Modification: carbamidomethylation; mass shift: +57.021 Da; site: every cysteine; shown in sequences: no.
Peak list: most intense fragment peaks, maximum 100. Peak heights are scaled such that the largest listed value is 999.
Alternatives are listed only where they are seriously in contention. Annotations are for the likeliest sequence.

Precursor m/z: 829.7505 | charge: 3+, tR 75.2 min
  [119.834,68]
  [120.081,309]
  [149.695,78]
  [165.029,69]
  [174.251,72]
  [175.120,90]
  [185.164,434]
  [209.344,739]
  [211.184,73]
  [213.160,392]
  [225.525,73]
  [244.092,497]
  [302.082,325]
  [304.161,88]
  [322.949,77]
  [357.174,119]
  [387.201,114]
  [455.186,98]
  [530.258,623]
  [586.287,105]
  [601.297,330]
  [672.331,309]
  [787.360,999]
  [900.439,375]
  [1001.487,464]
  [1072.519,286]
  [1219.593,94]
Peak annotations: imm F = 120.081 | y1 = 175.120 | a2 = 185.164 | b2 = 213.160 | internal QD = 244.092 | y2 = 304.161 | y4 = 530.258 | y5 = 601.297 | y6 = 672.331 | y7 = 787.360 | y8 = 900.439 | y9 = 1001.487 | y10 = 1072.519 | y11 = 1219.593
Best hit: VLADKGLAEQQDFATIDAAPEER [0.99]
PTMs: none; Chemical formula: C107H171N29O39; Calculated mass: 2486.2289 Da; Explained intensity: 72%; Backbone bonds with an ion: 11 of 22; From protein: Elongation factor Tu (tuf, A0A3S6QPR2); Taxon: Liquorilactobacillus hordei; Precursor neutral mass: 2486.230 Da

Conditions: Sample details: organism: Liquorilactobacillus hordei; strain: TMW 1.1822; material: whole culture cells; treatment: none (single culture); time: 10 hour; medium: water kefir medium. The proteins had been digested by trypsin. Which instrument and fragmentation? Q Exactive HF and HCD.